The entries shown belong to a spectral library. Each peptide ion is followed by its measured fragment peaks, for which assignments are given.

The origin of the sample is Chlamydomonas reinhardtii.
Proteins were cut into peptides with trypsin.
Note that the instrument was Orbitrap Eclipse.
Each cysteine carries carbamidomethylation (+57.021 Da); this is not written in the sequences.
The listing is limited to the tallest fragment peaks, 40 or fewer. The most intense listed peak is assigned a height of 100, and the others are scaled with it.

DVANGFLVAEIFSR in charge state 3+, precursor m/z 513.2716
1454.3138 | 14.5%
934.5353 | 27.6% y8
821.4507 | 31.7% y7
803.0945 | 13.7%
794.4781 | 30.4%
722.3831 | 63.9% y6
651.3464 | 37.4% y5
553.7216 | 12.0%
522.3039 | 48.2% y4
497.1064 | 12.9%
426.2716 | 16.8%
422.2423 | 14.1%
409.2198 | 38.0% y3
336.9490 | 11.2%
330.2674 | 12.0%
320.1378 | 15.1%
311.8442 | 13.6%
262.4308 | 11.3%
262.1509 | 18.6% y2
257.4984 | 12.0%
235.4489 | 11.1%
228.0544 | 14.3%
199.1801 | 22.0%
187.1077 | 54.3% a2
181.5156 | 100.0%
164.3359 | 10.2%
163.2627 | 9.4%
156.5649 | 9.8%
153.4338 | 9.4%
152.8219 | 8.6%
150.9545 | 8.5%
150.1288 | 9.9%
Reliability: confident, 99%

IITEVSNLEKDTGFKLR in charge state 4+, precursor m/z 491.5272
1094.6001 | 8.9%
964.5569 | 14.3% y8
869.9666 | 10.9%
836.4617 | 22.2% y7
834.3809 | 28.2%
833.3795 | 18.8%
818.4384 | 18.0% y14^2+
804.3658 | 9.2%
798.4445 | 9.5%
753.9169 | 67.9% y13^2+
721.4352 | 15.8% y6
716.2983 | 9.0%
704.3828 | 46.5% y12^2+
690.2899 | 8.4%
660.8676 | 13.3% y11^2+
646.2969 | 9.5%
617.6732 | 10.3%
587.2418 | 8.8%
579.6443 | 98.2% y15^3+
547.3216 | 13.1%
546.6309 | 8.4%
503.2813 | 11.8%
487.2746 | 14.7% prec-NH3^4+
487.0239 | 11.9% prec-H2O^4+
477.2316 | 21.2%
476.7288 | 11.1%
470.2587 | 9.7%
468.7186 | 21.4%
361.2209 | 31.0% y6^2+
323.6519 | 8.8%
299.1714 | 8.2%
247.1438 | 10.5%
231.0973 | 40.1% int. TE
227.1752 | 29.8% b2
219.1491 | 27.6%
203.1026 | 32.0% int. TE-CO
202.0822 | 9.9% int. SN
200.1030 | 8.8%
199.1804 | 100.0% a2
181.5152 | 52.4%
Reliability: confident, 99%

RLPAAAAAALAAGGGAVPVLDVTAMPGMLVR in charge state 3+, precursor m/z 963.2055
1498.8129 | 100.0% y14
1390.7990 | 40.8% b17 isotope
1389.7954 | 33.7% b17
1361.8016 | 12.7% a17
1303.6965 | 10.5% y12 isotope
1302.6898 | 8.1% y12
1232.5726 | 7.8%
1189.6066 | 21.8% y11
1108.6151 | 8.8% b25^2+
1074.5792 | 10.6% y10
1048.6249 | 8.3% b12
1043.0953 | 7.8% b24^2+
1034.0873 | 8.2% b24-H2O^2+
977.5903 | 7.8% b11
975.5120 | 18.0% y9
950.4597 | 7.9%
906.5505 | 8.3% b10
874.4612 | 11.4% y8
872.4467 | 13.3%
803.4247 | 18.6% y7
801.4079 | 9.8%
793.4689 | 21.6% b9
750.4116 | 12.3% y14^2+ isotope
749.9120 | 8.3% y14^2+
695.4020 | 22.7% b17^2+
672.3865 | 60.0% y6
645.8676 | 36.7% b16^2+
610.8510 | 24.5% b15^2+ isotope
610.3491 | 24.5% b15^2+
581.8379 | 9.7% b14^2+
553.3283 | 10.4% b13^2+
524.8173 | 14.3% b12^2+
489.2980 | 24.2% b11^2+
454.2812 | 19.6% b10^2+ isotope
453.7798 | 18.1% b10^2+
425.2396 | 18.3% int. PVLD
397.2384 | 15.3% b9^2+
310.2137 | 8.2% int. PVL
197.1285 | 9.4% int. VP
181.5162 | 46.9%
Reliability: confident, 99%